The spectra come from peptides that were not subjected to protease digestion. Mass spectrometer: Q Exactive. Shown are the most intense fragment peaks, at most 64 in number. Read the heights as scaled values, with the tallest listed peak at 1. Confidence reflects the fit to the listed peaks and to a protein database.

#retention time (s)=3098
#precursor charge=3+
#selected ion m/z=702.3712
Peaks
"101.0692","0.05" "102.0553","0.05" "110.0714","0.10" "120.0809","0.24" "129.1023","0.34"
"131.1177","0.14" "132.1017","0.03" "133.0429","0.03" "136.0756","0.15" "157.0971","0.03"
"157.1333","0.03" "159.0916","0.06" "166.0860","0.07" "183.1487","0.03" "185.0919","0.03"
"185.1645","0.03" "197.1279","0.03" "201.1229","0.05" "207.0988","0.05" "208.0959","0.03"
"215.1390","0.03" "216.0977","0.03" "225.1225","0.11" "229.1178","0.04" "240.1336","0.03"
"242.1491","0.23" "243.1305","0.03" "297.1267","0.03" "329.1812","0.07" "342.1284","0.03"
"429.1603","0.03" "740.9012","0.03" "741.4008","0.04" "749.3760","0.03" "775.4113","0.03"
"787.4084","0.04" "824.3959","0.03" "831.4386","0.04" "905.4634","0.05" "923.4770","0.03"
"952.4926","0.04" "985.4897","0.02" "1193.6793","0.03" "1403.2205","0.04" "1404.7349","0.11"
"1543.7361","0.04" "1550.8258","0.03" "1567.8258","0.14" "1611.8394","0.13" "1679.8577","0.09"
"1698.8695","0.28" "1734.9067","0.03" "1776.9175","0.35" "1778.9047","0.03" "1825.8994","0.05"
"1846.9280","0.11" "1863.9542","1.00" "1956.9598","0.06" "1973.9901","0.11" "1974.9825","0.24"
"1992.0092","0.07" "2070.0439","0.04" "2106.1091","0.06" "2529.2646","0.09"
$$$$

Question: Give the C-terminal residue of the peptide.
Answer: Phenylalanine (F).

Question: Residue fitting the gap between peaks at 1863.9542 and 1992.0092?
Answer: With a residue mass of 128.0586, glutamine (Q) matches the gap of 128.0550.

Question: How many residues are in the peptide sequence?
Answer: Its length is 18 residues.

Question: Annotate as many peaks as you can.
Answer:
- immonium Q, 101.0692
- immonium E, 102.0553
- immonium F, 120.0809
- internal SP-CO, 157.0971
- y1, 166.0860
- internal SP, 185.0919
- internal DL-CO, 201.1229
- internal QS, 216.0977
- b2-NH3, 225.1225
- internal DL, 229.1178
- b2, 242.1491
- y2, 297.1267
- b3, 329.1812
- internal PED, 342.1284
- internal SPED, 429.1603
- y7, 824.3959
- y14-H2O^2, 831.4386
- y16-H2O^2, 923.4770
- y8, 952.4926
- y10, 1193.6793
- y13, 1550.8258
- y14, 1679.8577
- y15, 1776.9175
- y16-NH3, 1846.9280
- y16, 1863.9542
- y17-H2O, 1973.9901
- y17-NH3, 1974.9825
- y17, 1992.0092

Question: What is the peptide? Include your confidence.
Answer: {"IQSPEDLEKLKKDGNLMF": "firm"}

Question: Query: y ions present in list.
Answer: y1, y2, y7, y8, y10, y13, y14, y15, y16 and y17.

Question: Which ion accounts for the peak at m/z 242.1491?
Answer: m/z 242.1491 is identified as b2, representing the first 2 residues (IQ), charge 1+.